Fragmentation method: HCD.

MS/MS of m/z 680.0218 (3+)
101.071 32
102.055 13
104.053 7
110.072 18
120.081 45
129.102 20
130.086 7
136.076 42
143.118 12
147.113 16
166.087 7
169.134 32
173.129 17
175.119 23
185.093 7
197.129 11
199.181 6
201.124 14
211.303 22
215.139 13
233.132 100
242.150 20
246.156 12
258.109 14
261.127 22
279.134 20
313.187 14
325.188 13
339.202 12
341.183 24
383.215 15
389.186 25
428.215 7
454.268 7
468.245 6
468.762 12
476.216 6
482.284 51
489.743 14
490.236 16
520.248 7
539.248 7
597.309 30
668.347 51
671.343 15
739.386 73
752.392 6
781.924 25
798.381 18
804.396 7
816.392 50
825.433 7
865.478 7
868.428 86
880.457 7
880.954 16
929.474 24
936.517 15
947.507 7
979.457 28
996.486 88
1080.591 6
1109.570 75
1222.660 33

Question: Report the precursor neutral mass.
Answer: The value is 2037.044 Da, the product of (m/z − 1.00728) and 3.

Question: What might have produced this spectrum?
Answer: M(+15.99)IQSPSGVILQEAADVHAR (0.99)

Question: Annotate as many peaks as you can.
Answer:
233.132	a2
996.486	y9
868.428	y8
1109.570	y10
739.386	y7
482.284	y4
668.347	y6
816.392	b8
1222.660	y11
101.071	imm Q
597.309	y5
979.457	y9-17
781.924	y15^2
389.186	b3
341.183	internal PSGV
929.474	b9
175.119	y1
261.127	b2
242.150	internal IQ
110.072	imm H
798.381	b8-18
880.954	y17-17^2
490.236	y9-17^2
383.215	y3
258.109	internal QE
489.743	y9-18^2
325.188	b3-64
102.055	imm E
246.156	y2
197.129	b2-64
454.268	internal PSGVI
104.053	imm M
865.478	b9-64
185.093	internal SP
825.433	y16^2
880.457	y17-18^2
476.216	b4
752.392	b8-64

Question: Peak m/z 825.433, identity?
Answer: For m/z 825.433, the assignment is y16^2: the last 16 residues (SPSGVILQEAADVHAR), charge 2+.

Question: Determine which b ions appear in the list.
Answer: b2, b3, b4, b8 and b9.

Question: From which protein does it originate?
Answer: Desmoplakin (DSP, P15924), residues 984 to 1002.

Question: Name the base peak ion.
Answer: At m/z 233.132 the ion is a2, which denotes the first 2 residues (MI), charge 1+, minus CO.